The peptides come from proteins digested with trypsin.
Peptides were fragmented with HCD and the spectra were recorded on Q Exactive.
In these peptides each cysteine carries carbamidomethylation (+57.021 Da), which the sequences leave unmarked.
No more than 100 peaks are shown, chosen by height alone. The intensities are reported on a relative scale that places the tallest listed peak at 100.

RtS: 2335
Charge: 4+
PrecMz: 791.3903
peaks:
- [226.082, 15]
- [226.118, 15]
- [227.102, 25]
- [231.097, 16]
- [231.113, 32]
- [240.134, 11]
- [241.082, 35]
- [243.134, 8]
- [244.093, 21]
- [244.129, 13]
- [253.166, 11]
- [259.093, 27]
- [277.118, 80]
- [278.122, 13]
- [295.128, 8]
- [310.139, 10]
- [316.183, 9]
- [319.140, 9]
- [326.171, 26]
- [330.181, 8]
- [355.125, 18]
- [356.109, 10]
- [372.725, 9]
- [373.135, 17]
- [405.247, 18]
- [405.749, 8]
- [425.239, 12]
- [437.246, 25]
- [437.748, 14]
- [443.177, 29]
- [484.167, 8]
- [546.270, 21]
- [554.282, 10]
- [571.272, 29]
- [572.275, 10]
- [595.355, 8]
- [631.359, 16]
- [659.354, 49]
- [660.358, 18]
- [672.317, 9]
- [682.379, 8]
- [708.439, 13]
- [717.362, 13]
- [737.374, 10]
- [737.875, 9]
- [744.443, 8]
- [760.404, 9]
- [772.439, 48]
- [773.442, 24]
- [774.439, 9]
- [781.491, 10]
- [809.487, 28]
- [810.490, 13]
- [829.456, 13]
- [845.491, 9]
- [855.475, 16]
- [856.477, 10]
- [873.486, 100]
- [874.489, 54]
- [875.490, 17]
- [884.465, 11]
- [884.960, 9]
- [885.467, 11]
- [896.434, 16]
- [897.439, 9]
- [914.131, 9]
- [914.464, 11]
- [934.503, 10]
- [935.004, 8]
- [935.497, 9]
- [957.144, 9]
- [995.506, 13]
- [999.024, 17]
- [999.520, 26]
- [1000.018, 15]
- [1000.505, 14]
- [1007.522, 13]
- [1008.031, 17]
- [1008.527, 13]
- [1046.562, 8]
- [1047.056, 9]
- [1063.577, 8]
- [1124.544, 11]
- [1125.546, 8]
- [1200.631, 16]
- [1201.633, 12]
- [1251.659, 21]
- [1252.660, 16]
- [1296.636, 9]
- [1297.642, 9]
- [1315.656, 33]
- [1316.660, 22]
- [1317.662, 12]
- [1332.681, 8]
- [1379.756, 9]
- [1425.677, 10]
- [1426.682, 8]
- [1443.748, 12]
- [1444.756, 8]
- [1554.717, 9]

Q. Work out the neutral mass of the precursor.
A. A neutral mass of 3161.532 Da follows from (m/z − 1.00728) × 4.

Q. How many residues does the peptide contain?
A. Residues: 26.

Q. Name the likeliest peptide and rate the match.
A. LREM(ox)LLTPTEDKPEVVEKIEEENEEF
Confidence: very strong
Other possibilities: n/a

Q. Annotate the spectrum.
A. 253.166: b2-NH3, 277.118: y2-H2O, 278.122: y2-H2O isotope, 295.128: y2, 326.171: internal PEV, 330.181: b5++, 355.125: internal EEN-H2O, 373.135: internal EEN, 425.239: internal PEVV, 437.246: b7++, 437.748: b7++ isotope, 443.177: internal PTED, 546.270: b4, 554.282: internal PEVVE, 571.272: internal PTEDK, 572.275: internal PTEDK isotope, 595.355: b5-CH4SO, 631.359: a5, 659.354: b5, 660.358: b5 isotope, 682.379: internal PEVVEK, 708.439: b6-CH4SO, 744.443: a6, 772.439: b6, 773.442: b6 isotope, 774.439: b6 2nd isotope, 809.487: b7-CH4SO, 810.490: b7-CH4SO isotope, 845.491: a7, 855.475: b7-H2O, 856.477: b7-H2O isotope, 873.486: b7, 874.489: b7 isotope, 875.490: b7 2nd isotope, 934.503: b16++, 935.004: b16++ isotope, 999.024: b17++, 999.520: b17++ isotope, 1000.018: b17++ 2nd isotope, 1200.631: b10, 1201.633: b10 isotope, 1251.659: b11-CH4SO, 1252.660: b11-CH4SO isotope, 1315.656: b11, 1316.660: b11 isotope, 1317.662: b11 2nd isotope, 1379.756: b12-CH4SO, 1443.748: b12, 1444.756: b12 isotope

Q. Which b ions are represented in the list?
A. b4, b5, b6, b7, b10, b11, b12, b16 and b17.

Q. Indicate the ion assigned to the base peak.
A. Ion: b7. m/z: 873.486. Corresponds to the first 7 residues (LREMLLT), charge 1+.

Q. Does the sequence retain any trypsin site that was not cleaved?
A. The count is 2, after R2 and K18.

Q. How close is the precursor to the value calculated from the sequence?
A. Theoretical m/z 791.3904; mass error -0.2 ppm.